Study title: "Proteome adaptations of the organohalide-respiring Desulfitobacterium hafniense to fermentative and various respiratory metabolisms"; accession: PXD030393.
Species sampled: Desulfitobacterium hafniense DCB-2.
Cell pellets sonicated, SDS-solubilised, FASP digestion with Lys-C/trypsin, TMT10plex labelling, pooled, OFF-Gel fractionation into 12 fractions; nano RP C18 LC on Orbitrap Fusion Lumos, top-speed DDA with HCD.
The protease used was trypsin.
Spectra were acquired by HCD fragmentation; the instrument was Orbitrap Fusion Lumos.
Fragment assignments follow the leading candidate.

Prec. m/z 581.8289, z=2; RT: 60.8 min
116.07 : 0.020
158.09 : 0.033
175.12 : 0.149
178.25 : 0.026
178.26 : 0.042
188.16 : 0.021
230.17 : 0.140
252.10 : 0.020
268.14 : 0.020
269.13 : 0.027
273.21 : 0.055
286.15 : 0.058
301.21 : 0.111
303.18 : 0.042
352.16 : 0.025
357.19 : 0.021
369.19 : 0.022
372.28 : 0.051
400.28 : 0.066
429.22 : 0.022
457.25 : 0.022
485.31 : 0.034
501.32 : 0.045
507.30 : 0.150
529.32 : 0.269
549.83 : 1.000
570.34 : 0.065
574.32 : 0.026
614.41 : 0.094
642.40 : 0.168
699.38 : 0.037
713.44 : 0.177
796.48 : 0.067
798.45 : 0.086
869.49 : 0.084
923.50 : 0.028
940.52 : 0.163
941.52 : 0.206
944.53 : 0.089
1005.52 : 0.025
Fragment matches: 158.09 y1-NH3, 175.12 y1, 230.17 whole tag, 273.21 a1, 286.15 y2-NH3, 301.21 b1, 303.18 y2, 372.28 a2, 400.28 b2, 457.25 y4-CH4SO, 501.32 a3, 529.32 b3, 549.83 p-CH4SO(2+), 570.34 y5-CH4SO, 614.41 a4, 642.40 b4, 699.38 y6-CH4SO, 713.44 b5, 796.48 b6-CH4SO, 798.45 y7-CH4SO
Proposed peptide: [+229.1629]-AVEIAM[+15.9949]QR
Assignment confidence: near certain, 99%
Also possible: none
Modified residues: a TMT 6/10/11-plex tag on the N-terminus and oxidation on M6; Molecular formula: C46[13C]4H88N13[15N]O15S; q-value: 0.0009; Source protein: Aspartokinase (Dhaf_3659, B8FQY9)